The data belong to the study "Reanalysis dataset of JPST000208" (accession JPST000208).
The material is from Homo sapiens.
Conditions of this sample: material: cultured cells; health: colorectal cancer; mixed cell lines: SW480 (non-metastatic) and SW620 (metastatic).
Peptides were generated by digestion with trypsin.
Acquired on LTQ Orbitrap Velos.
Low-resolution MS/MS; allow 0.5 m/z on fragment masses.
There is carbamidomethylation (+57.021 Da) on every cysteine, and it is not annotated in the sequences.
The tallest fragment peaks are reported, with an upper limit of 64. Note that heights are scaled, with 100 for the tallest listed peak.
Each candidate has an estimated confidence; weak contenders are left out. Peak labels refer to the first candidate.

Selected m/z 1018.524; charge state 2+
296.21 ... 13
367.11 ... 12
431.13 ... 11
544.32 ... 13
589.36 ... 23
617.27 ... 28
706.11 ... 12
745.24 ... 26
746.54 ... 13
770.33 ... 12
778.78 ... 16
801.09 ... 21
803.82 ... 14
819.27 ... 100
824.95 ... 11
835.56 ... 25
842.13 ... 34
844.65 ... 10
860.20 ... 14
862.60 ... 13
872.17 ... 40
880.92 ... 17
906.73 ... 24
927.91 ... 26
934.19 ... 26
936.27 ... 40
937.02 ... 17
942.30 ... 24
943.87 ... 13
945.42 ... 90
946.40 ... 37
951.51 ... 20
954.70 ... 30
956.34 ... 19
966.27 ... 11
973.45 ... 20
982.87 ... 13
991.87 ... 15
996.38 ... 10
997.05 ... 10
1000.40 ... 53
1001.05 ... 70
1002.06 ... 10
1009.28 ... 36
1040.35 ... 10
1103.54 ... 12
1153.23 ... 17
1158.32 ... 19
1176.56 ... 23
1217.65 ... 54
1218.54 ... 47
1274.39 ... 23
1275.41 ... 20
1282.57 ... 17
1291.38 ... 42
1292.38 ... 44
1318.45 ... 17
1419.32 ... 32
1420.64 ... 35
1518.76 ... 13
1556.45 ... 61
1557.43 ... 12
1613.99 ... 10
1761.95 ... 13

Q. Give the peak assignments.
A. y7 (819.27); y8 (934.19); y10 (1176.56); y11 (1291.38); y12 (1419.32); y13 (1556.45); y13++ (778.78); y14++ (835.56); b3 (296.21); b4 (367.11); b6 (617.27); b7 (745.24); b8 (860.20); b9 (973.45); b11 (1217.65); b12 (1318.45); b14 (1518.76); b16++ (880.92); y10-H2O (1158.32); y11-NH3 (1274.39); b8-H2O (842.13); b9-NH3 (956.34); y5 or a6 (589.36); parent-H2O++ (1009.28); b11 iso1 (1218.54); y11-NH3 iso1 (1275.41); y13 iso1 (1557.43)

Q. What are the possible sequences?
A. [Gln->pyro-Glu]-QIAAIHKDLEDTEANKEK
ID confidence: almost certain, 99%
Close rivals: nothing close

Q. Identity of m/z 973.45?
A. At m/z 973.45 the ion is b9, which denotes the first 9 residues (QIAAIHKDL), charge 1+.

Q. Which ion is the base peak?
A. m/z 819.27 is identified as y7, representing the last 7 residues (TEANKEK), charge 1+.

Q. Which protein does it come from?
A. Structural maintenance of chromosomes protein 3 (SMC3, Q9UQE7), residues 412 to 429.

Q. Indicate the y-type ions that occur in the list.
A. y7, y8, y10, y11, y12, y13 and y14.